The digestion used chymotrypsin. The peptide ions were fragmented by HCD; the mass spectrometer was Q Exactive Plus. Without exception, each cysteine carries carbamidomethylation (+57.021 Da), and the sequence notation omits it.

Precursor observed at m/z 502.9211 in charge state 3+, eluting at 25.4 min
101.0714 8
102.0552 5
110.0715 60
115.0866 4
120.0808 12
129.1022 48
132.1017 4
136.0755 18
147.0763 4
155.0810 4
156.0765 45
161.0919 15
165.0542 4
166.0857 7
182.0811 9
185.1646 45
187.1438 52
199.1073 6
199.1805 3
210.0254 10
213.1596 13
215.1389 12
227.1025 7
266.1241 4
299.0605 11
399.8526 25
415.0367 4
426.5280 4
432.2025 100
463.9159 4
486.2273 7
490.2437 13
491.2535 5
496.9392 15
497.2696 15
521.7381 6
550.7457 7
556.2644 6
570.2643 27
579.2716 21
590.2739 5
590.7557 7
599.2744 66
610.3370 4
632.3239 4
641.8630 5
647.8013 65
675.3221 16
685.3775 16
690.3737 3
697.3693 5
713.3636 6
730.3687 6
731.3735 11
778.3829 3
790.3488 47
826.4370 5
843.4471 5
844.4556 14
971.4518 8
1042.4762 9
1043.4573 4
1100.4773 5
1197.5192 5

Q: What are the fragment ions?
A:
ion	m/z
y1	156.0765
y5	610.3370
y6	697.3693
y8	971.4518
y8²⁺	486.2273
y9	1100.4773
y9²⁺	550.7457
y10	1197.5192
y10²⁺	599.2744
y10³⁺	399.8526
y11²⁺	647.8013
y11³⁺	432.2025
b2	213.1596
y2-H2O	266.1241
y10-H2O²⁺	590.2739
y10-NH3²⁺	590.7557
a2	185.1646
immonium Q	101.0714
immonium E	102.0552
immonium H	110.0715

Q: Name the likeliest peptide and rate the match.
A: LVPPENCSARVQH (confidence 99%)